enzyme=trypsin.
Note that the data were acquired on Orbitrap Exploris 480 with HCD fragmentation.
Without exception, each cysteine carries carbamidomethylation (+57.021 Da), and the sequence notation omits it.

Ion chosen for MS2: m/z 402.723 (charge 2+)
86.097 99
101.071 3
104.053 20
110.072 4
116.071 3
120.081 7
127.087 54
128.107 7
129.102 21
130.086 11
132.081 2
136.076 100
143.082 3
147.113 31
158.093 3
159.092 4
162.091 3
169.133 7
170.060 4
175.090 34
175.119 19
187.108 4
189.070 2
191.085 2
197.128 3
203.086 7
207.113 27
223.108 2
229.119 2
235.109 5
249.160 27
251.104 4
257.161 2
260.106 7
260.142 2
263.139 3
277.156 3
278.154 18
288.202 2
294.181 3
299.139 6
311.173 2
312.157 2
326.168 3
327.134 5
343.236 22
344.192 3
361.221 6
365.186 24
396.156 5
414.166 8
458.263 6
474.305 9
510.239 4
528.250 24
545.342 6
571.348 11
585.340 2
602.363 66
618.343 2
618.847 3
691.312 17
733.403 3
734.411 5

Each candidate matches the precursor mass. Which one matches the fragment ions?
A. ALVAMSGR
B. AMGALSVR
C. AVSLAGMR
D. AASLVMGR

Select B (AMGALSVR).

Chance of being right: 0.99
Peak labels:
- y1+ +R, 175.12
- y3+ +SV, 361.22
- y4+ +L, 474.31
- y5+ +A, 545.34
- y6+ +G, 602.36
- y7+ +M, 733.40
- b2+ +AM, 203.09
- b3+ +G, 260.11
- y1-NH3+, 158.09
- y2-NH3+, 257.16
- y3-NH3+, 344.19
- y6-NH3+, 585.34
- a2+, 175.09
- L/I immonium, 86.10
- M immonium, 104.05